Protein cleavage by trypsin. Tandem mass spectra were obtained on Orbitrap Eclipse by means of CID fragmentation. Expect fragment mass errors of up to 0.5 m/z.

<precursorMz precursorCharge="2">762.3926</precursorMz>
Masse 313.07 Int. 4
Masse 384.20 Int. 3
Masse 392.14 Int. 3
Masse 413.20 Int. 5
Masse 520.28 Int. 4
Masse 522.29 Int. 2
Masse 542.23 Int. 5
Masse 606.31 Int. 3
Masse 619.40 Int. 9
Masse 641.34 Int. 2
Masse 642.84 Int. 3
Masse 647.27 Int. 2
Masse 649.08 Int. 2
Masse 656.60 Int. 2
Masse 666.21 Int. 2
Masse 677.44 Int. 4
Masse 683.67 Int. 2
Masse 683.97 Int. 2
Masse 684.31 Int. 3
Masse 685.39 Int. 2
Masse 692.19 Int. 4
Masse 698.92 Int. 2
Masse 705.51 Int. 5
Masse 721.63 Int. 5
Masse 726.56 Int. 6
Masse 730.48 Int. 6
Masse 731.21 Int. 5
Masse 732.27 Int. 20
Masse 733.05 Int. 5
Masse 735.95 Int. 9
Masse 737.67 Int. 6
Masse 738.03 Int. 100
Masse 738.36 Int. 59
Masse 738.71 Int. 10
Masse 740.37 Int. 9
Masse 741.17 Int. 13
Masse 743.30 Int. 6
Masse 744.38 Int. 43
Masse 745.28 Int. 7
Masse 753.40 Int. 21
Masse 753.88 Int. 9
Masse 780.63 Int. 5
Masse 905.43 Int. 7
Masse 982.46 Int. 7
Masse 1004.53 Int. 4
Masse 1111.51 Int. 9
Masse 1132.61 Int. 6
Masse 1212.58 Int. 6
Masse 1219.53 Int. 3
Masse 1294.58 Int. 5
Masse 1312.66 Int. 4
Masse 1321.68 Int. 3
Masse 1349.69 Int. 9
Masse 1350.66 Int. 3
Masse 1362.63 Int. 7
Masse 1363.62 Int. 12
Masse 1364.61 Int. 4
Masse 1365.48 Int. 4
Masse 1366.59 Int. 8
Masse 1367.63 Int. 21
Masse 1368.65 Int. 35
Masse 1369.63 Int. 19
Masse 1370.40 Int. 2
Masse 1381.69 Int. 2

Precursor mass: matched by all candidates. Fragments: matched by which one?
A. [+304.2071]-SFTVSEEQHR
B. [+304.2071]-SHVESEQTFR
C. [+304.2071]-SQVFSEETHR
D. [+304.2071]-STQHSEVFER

C, [+304.2071]-SQVFSEETHR.

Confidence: 0.99
Peak assignments:
y(3): 413.20
y(4): 542.23
y(7): 905.43
y(8): 1004.53
y(9): 1132.61
b(1): 392.14
b(2): 520.28
b(3): 619.40
b(6): 982.46
b(7): 1111.51
b(8): 1212.58
b(9): 1349.69
y(6)-H2O: 740.37
a(9): 1321.68
precursor-H2O++: 753.40
b(9) isotope: 1350.66